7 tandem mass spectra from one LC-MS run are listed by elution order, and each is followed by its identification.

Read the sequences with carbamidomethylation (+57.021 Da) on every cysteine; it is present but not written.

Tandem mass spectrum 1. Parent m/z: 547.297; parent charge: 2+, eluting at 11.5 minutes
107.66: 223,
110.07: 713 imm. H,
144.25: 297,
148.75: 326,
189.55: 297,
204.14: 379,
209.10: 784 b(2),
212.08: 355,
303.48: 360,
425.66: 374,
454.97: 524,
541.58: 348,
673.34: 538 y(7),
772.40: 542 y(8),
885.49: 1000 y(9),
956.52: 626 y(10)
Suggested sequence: HALVAQGGGQR [0.90]
Modifications: none
Chemical formula: C45H76N18O14
Explained intensity: 55%
Backbone bonds with an ion: 4 of 10

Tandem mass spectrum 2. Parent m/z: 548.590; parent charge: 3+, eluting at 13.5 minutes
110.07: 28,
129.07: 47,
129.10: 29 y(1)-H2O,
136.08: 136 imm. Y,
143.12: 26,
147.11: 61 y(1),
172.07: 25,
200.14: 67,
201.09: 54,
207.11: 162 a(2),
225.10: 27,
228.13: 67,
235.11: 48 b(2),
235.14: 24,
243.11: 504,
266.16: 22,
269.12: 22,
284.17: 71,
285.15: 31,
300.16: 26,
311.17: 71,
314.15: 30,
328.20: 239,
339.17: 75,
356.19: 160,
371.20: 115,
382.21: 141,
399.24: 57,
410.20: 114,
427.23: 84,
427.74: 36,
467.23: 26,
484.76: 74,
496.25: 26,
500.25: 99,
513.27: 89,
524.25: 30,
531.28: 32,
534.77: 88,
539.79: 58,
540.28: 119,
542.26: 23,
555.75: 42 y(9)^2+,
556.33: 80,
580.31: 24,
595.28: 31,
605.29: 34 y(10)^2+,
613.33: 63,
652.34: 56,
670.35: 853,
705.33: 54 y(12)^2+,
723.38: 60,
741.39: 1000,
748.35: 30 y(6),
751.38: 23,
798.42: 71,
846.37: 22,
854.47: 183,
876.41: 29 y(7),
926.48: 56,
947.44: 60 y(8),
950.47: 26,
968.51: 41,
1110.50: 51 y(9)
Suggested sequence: AYAEVYAQDDNKEK [0.90]
Modifications: none
Chemical formula: C71H106N18O27
Explained intensity: 12%
Backbone bonds with an ion: 7 of 13
Likely interfering peptide: AGNLAGLESHK, charge 2, m/z 548.79; its peaks: 129.07 is b(2), 243.11 is b(3), 284.17 is y(2), 356.19 is b(4), 371.20 is y(3), 427.23 is b(5), 500.25 is y(4), 670.35 is y(6), 741.39 is y(7), 854.47 is y(8), 950.47 is b(10)

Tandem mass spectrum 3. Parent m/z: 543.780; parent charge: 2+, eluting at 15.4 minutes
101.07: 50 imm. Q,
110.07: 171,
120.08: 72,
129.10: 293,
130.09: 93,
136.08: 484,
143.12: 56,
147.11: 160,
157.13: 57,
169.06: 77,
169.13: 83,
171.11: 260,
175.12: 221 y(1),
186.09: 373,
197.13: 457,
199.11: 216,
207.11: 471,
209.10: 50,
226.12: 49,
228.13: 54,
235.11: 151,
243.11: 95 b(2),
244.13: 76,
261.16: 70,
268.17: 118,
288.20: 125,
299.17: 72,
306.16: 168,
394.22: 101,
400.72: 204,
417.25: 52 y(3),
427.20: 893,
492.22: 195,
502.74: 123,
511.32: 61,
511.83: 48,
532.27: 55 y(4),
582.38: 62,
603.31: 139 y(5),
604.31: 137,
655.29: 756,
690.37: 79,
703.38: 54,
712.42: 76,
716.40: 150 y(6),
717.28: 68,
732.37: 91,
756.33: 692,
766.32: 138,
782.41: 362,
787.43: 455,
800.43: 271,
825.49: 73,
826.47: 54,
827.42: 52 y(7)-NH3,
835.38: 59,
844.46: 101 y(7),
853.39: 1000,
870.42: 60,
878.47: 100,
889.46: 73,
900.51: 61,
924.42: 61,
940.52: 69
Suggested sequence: NQQIADLER [0.90]
Modifications: none
Chemical formula: C44H75N15O17
Explained intensity: 8%
Backbone bonds with an ion: 6 of 8
Likely interfering peptide: YAPTYGEMR, charge 2, m/z 544.25; its peaks: 235.11 is b(2), 306.16 is y(2), 492.22 is y(4), 655.29 is y(5), 756.33 is y(6), 853.39 is y(7), 924.42 is y(8)

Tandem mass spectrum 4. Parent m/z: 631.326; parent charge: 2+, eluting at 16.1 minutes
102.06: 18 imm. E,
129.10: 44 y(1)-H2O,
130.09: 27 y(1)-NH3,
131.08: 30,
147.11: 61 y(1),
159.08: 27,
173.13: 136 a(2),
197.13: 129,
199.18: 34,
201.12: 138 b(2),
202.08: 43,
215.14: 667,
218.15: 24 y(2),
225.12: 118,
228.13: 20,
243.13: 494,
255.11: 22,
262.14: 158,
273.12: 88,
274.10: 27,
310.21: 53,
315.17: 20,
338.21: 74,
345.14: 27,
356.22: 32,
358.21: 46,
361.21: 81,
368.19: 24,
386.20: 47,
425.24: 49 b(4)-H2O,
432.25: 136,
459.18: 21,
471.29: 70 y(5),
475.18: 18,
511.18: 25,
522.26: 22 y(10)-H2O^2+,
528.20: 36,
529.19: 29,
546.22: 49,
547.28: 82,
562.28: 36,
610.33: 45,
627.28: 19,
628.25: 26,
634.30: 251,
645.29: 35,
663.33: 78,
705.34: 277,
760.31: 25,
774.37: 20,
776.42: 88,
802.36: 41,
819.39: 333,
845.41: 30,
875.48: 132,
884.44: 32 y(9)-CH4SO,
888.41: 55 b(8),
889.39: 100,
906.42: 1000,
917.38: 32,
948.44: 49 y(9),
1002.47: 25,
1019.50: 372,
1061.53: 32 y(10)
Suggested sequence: SLLENSM[Oxidation]PGVAK [0.99]
Modifications: oxidation on M7
Chemical formula: C53H92N14O19S
Explained intensity: 12%
Backbone bonds with an ion: 6 of 11
Likely interfering peptide: ELISNASDAVDK, charge 2, m/z 631.32; its peaks: 243.13 is b(2), 262.14 is y(2), 356.22 is b(3), 361.21 is y(3), 432.25 is y(4), 547.28 is y(5), 634.30 is y(6), 705.34 is y(7), 819.39 is y(8), 906.42 is y(9), 1019.50 is y(10)

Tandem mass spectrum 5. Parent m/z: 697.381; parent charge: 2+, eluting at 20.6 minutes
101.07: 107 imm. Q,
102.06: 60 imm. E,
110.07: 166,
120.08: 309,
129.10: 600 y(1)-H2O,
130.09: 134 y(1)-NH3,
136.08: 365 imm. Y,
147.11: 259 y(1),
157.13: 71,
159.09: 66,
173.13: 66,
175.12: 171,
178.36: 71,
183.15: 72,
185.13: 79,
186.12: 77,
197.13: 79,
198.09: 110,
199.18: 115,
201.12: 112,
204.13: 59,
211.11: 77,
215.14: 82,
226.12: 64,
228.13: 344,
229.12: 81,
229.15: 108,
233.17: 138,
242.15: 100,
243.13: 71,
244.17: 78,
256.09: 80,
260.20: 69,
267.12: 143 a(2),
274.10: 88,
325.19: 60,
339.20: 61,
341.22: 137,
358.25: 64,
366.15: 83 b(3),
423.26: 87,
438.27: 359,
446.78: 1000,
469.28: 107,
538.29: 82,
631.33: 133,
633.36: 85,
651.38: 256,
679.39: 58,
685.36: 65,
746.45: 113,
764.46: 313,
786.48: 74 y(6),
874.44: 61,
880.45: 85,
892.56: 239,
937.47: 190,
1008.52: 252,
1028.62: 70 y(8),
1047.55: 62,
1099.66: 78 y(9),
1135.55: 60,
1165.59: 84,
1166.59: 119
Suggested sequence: MYALEIEQLRK [0.90]
Modifications: none
Chemical formula: C62H104N16O18S
Explained intensity: 22%
Backbone bonds with an ion: 4 of 10

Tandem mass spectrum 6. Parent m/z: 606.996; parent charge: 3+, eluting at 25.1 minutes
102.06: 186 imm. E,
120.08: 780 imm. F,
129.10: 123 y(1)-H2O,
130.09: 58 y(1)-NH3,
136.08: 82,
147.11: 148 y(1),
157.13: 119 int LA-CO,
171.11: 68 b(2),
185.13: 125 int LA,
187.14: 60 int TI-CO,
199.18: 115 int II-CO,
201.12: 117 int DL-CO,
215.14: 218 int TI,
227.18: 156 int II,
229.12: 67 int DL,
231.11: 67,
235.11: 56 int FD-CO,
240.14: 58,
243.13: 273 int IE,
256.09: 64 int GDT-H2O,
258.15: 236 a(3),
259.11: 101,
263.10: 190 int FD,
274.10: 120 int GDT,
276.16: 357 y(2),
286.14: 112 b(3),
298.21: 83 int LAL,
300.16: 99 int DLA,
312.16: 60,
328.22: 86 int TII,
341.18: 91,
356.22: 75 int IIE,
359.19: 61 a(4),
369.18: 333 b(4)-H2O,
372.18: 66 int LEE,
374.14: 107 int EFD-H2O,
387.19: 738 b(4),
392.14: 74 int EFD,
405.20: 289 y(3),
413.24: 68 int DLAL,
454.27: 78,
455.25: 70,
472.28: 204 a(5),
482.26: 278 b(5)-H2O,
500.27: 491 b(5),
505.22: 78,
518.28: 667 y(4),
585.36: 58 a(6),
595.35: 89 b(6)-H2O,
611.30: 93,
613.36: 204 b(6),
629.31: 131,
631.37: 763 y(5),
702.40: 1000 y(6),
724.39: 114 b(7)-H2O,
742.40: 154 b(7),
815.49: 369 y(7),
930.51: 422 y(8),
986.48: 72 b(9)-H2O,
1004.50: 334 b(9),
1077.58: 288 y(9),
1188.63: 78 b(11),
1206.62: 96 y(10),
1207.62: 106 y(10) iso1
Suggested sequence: IGDTIIEFDLALLEEK [0.99]
Modifications: none
Chemical formula: C83H135N17O28
Explained intensity: 93%
Backbone bonds with an ion: 14 of 15

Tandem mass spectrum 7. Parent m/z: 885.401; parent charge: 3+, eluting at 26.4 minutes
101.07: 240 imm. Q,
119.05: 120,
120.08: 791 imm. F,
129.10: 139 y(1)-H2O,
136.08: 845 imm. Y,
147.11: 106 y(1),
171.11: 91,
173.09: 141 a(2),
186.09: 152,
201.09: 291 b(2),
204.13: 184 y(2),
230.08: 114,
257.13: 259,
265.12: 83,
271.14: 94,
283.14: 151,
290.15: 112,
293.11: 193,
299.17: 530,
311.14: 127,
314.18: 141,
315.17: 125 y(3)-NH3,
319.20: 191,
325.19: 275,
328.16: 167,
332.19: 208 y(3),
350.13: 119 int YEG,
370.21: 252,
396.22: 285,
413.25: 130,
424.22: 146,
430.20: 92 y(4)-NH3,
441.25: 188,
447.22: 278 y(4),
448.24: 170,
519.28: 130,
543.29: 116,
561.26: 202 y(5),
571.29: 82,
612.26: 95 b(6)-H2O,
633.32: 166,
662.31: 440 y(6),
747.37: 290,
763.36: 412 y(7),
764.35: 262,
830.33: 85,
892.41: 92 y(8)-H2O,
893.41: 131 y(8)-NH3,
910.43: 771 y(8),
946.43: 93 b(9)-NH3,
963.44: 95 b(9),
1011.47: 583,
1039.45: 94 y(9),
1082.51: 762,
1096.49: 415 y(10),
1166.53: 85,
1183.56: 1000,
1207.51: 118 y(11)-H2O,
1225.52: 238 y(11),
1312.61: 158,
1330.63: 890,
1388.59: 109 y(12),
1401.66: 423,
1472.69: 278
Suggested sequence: AEINDSLYGVGFYEGEFTTNDQGK [0.99]
Modifications: none
Chemical formula: C117H168N28O43
Explained intensity: 43%
Backbone bonds with an ion: 14 of 23
Likely interfering peptide: LGQAAFTATYNNAETAK, charge 2, m/z 885.94; its peaks: 171.11 is b(2), 299.17 is b(3), 319.20 is y(3), 370.21 is b(4), 441.25 is b(5), 448.24 is y(4), 519.28 is y(5), 633.32 is y(6), 1011.47 is y(9), 1082.51 is y(10), 1183.56 is y(11), 1330.63 is y(12), 1401.66 is y(13)

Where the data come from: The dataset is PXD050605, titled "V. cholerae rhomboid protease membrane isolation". Organism(s): Vibrio cholerae O1 biovar El Tor str. N16961. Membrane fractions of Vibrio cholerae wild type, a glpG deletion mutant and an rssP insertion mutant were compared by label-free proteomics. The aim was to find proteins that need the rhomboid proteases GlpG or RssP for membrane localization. Sample conditions: strain: N16961; material: membrane fraction; fraction: gel band 10. Proteins were digested with trypsin. Analysis was carried out on Orbitrap Fusion Lumos.